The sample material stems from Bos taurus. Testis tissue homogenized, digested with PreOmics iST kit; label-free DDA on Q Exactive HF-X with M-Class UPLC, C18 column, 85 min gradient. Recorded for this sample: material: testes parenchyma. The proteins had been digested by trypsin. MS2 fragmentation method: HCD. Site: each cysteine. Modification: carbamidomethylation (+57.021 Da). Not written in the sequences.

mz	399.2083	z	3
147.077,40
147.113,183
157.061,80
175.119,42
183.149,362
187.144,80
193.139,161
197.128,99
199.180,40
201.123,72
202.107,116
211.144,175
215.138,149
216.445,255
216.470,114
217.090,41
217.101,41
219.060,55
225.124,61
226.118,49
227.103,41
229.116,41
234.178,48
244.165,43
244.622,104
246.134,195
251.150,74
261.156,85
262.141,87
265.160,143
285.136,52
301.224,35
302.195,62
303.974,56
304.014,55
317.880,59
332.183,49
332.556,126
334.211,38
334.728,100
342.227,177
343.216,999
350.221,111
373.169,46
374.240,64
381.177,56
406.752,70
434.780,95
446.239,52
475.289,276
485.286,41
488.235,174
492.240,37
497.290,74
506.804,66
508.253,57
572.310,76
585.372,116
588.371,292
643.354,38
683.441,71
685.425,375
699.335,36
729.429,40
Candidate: VLHFPNPEDK [0.90]
Chemical formula: C55H82N14O16
Theoretical neutral mass: 1194.6033 Da
Mass error: -0.2 ppm
Explained intensity: 12%
Backbone bonds with an ion: 6 of 9
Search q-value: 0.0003
From protein: Rab3 GTPase-activating protein catalytic subunit (RAB3GAP1, A0A3Q1MFP2)
Protein positions: 819-828
Order not shown by the fragments: V1-L2, P5-N6, P7-E8
Matched peaks: y1 at 147.113, y4 at 488.235, b3 at 350.221, y4++ at 244.622, y2 at 262.141, b4 at 497.290, y3-H2O at 373.169, y8++ at 492.240, y6 at 699.335